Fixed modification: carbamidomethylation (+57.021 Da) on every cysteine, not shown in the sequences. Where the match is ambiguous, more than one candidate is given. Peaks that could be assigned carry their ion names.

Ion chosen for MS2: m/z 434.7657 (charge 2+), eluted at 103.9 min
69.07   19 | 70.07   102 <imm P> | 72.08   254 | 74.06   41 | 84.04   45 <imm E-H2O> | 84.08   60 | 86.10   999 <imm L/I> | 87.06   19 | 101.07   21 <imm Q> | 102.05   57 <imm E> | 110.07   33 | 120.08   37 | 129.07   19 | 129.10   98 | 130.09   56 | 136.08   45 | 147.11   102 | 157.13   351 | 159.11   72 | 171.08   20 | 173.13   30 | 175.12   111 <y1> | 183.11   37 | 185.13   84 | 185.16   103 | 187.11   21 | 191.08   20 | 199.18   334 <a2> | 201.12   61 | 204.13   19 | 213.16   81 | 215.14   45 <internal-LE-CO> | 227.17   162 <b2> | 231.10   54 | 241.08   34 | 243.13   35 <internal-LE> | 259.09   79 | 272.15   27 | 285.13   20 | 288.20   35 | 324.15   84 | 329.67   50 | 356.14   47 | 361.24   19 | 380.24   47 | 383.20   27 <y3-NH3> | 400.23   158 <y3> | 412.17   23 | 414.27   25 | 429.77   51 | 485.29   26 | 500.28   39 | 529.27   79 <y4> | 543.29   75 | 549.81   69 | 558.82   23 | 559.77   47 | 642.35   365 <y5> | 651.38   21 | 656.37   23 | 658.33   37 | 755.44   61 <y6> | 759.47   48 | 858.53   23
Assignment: ILLEPQR
P(correct): 98%
Theoretical neutral mass: 867.5178 Da
Matched intensity: 49%
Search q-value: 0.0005
Observed mass: 867.517 Da

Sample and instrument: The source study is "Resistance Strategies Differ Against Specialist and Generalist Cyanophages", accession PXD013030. Sample details: organism: Synechococcus; treatment: cyanophage infection. Proteolytic enzyme: trypsin. Fragmentation: HCD; instrument: Q Exactive.